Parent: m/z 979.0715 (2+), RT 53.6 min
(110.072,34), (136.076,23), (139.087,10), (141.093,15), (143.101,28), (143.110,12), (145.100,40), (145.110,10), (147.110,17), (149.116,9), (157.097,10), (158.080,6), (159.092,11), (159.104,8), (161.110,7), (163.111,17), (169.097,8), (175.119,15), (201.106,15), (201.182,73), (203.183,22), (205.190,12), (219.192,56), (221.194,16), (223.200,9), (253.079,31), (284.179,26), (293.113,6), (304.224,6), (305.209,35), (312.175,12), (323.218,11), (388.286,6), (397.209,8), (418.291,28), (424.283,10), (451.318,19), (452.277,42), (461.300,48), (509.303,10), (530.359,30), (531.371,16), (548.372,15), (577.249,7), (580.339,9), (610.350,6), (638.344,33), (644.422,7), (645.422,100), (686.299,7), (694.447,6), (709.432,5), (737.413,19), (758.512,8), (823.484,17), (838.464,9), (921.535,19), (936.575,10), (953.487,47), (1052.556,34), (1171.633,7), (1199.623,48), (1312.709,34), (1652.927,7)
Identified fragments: 548.372 y2 +K[+304.2054]P; 645.422 y3 +P; 758.512 y4 +I; 452.277 b1 +[+304.2054]-F; 509.303 b2 +G; 638.344 b3 +E; 737.413 b4 +V; 838.464 b5 +T; 953.487 b6 +D; 1052.556 b7 +V; 1199.623 b8 +F; 1312.709 b9 +I; 921.535 b11²⁺ +PK[+304.2054]; 530.359 y2-H2O; 424.283 a1; 610.350 a3; 1171.633 a8
Peptide: [+304.2054]-FGEVTDVFIPK[+304.2054]P
How sure: high
Modified residues: an iTRAQ 8-plex tag on the N-terminus and an iTRAQ 8-plex tag on K11
Theoretical neutral mass: 1956.1182 Da
Error: +5.2 ppm
Bond coverage: 11 of 11
Order taken from the database: none

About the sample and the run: Material from Penaeus vannamei was analysed. Recorded for this sample: material: hepatopancreas; treatment: white spot syndrome virus infection; time: 12 h post infection. Protease for the digest: trypsin. Acquisition was done on Q Exactive HF.